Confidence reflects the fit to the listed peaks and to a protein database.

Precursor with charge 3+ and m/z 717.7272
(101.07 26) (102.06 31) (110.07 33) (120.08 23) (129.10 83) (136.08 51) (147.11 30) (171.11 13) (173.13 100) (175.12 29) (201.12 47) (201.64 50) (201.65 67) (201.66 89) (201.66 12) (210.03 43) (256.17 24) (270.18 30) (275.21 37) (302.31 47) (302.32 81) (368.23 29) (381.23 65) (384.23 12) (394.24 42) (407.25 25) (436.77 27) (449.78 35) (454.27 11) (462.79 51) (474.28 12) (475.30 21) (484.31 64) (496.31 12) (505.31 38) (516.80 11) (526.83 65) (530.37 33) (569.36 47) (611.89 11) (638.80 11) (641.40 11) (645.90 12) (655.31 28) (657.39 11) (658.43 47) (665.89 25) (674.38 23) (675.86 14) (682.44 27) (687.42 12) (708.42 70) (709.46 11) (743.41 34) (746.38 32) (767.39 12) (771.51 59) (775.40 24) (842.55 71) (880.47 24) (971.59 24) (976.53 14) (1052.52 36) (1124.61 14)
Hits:
* TVGPHQFLGDQEAIQAAIKK (confident)
Molecular formula: C96H155N27O29
Calculated mass: 2150.1484 Da
Mass error: +5.3 ppm
Cleavages seen: 11 of 19
Order taken from the database: T1-V2, G3-F7, G9-D10, A16-I18
Ions assigned: 147.11 y1; 275.21 y2; 530.37 y5; 658.43 y6; 771.51 y7; 842.55 y8; 971.59 y9; 201.12 b2; 767.39 b7; 880.47 b8; 1052.52 b10; 655.31 b12^2; 129.10 y1-H2O; 641.40 y6-NH3; 173.13 a2; 256.17 AAI internal; 384.23 AIQA internal; 101.07 imm. Q; 102.06 imm. E; 110.07 imm. H; 120.08 imm. F

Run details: Organism of origin: Bos taurus. Pooled oocytes lysed in 8 M urea, reduced, alkylated, trypsin digested, desalted on Oasis HLB; nanoAcquity UPLC with a T3 HSS C18 column and a 155 min gradient; Q Exactive HF, DDA Top20. Sample conditions: material: in vitro matured oocytes (pool of 200). The protease used was trypsin.